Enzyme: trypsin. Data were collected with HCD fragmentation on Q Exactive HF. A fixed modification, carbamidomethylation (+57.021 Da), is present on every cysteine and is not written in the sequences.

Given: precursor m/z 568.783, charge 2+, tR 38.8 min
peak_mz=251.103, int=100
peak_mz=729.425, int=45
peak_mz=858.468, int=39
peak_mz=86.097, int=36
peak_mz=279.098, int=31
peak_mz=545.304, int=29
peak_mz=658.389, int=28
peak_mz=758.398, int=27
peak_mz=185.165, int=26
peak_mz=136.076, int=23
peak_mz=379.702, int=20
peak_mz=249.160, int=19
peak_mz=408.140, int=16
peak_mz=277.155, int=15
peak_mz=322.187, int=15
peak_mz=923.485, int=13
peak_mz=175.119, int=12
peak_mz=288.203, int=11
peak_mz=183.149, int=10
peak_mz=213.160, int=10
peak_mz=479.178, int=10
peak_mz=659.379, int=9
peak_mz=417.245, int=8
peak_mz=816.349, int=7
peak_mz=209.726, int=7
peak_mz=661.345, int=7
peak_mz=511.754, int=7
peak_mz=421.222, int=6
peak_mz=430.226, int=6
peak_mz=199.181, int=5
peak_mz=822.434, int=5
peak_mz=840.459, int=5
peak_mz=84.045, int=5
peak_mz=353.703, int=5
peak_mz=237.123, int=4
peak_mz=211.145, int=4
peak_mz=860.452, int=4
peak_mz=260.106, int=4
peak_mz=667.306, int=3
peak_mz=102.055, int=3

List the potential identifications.
DYEAIQELR
Assignment confidence: near certain, 99%

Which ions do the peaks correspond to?
imm E-18 = 84.05 | imm L/I = 86.10 | imm E = 102.06 | imm Y = 136.08 | y1 = 175.12 | a2 = 251.10 | b2 = 279.10 | y2 = 288.20 | b3 = 408.14 | y3 = 417.25 | y7-17^2 = 421.22 | b4 = 479.18 | y4 = 545.30 | y5 = 658.39 | y6 = 729.43 | y7-18 = 840.46 | y7 = 858.47

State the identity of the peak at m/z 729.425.
Ion y6 is the peak at m/z 729.425: the last 6 residues (AIQELR), charge 1+.